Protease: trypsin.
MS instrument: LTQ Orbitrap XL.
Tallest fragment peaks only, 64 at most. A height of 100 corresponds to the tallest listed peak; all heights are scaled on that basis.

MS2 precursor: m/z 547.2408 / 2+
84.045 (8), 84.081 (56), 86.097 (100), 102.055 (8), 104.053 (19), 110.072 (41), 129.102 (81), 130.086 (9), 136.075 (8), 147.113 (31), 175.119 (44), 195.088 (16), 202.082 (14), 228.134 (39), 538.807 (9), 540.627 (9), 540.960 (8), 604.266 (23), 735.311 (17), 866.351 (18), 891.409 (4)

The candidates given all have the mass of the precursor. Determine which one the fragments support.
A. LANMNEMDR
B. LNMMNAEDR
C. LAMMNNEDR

The answer is B. b and y ion matches: 1 for A, 5 for B and 1 for C.

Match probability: 0.99
Peak assignments: {"175.119": "y1", "735.311": "y6", "866.351": "y7", "228.134": "b2", "604.266": "b5", "84.045": "imm(E-H2O)", "86.097": "imm(L/I)", "102.055": "imm(E)", "104.053": "imm(M)"}